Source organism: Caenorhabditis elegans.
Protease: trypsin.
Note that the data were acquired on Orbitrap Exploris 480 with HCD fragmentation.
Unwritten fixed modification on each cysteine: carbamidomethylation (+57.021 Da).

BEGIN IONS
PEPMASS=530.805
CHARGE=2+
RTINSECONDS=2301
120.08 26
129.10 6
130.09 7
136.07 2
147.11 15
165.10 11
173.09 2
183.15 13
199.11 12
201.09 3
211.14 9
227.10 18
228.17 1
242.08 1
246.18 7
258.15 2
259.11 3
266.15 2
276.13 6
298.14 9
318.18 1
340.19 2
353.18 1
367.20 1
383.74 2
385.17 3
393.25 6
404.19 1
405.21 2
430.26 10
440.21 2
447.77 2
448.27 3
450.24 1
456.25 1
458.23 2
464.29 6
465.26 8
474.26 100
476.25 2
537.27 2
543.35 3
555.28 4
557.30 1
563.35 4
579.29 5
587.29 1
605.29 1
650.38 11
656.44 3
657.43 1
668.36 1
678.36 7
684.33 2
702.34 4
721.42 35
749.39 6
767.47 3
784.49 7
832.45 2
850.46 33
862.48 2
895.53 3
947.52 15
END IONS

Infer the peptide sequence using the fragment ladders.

With m/z 530.805 and charge 2+, the precursor has a neutral mass of 1059.595 Da.

y-ion series, C-terminus onward, starting at 19.018 (water plus a proton):
y1 147.11: +128.09 = K
y2 246.18: +99.07 = V
y3 393.25: +147.07 = F
y4 464.29: +71.04 = A
y5 563.35: +99.06 = V
y6 650.38: +87.03 = S
y7 721.42: +71.04 = A
y8 850.46: +129.04 = E
y9 947.52: +97.06 = P
Between the last y ion and the whole peptide (MH+): 113.08 = L/I

b ions read from the N-terminal end; the starting point is a proton (1.007):
b2 211.14: +210.13 = possibly L/I + P
b3 340.19: +129.05 = E
b(n) 668.36: +328.17 = a gap that this step does not resolve
Step from the final b ion to the whole peptide (MH+ - H2O): 374.23 = a gap that this step does not resolve

The matched peptide reads LPEASVAFVK and has a calculated mass of 1059.596 Da. The ladders do not distinguish L from I.

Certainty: 99%
Fragment matches:
  120.08 imm(F)
  129.10 y1-H2O
  130.09 y1-NH3
  147.11 y1
  173.09 EA-CO internal
  183.15 a2
  199.11 PE-CO internal
  201.09 EA internal
  211.14 b2
  227.10 PE internal
  228.17 y2-H2O
  246.18 y2
  258.15 ASV internal
  298.14 PEA internal
  318.18 VAF internal
  340.19 b3
  385.17 PEAS internal
  393.25 y3
  405.21 SVAF internal
  464.29 y4
  465.26 y9-H2O++
  474.26 y9++
  555.28 PEASVA internal
  563.35 y5
  650.38 y6
  668.36 b7
  721.42 y7
  832.45 y8-H2O
  850.46 y8
  947.52 y9